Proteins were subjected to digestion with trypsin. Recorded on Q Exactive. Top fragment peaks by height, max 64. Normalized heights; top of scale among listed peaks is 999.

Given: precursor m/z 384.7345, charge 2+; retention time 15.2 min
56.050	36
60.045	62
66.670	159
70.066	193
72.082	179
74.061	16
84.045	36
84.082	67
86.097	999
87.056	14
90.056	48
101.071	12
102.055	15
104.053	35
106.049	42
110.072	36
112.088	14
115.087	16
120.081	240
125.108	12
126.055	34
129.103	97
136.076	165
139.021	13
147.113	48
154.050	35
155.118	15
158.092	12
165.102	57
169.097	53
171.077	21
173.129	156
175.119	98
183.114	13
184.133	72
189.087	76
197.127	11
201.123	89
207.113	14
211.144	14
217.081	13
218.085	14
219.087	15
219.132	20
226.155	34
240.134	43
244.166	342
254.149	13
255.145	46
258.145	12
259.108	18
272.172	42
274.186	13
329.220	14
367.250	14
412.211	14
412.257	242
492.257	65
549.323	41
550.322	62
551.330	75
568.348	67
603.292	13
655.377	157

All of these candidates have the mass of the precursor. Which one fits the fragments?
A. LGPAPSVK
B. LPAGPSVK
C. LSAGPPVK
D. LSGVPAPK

Answer: D

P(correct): 0.99
Annotation: {"y1": 147.11, "y2": 244.17, "y4": 412.26, "y6": 568.35, "y7": 655.38, "b2": 201.12, "b3": 258.15, "y1-H2O": 129.10, "y2-H2O": 226.16, "b2-H2O": 183.11, "b3-H2O": 240.13, "a2": 173.13, "PA internal": 169.10, "VP internal": 197.13, "GVP internal": 254.15, "immonium S": 60.05, "immonium P": 70.07, "immonium V": 72.08, "immonium K-NH3": 84.08, "immonium L/I": 86.10}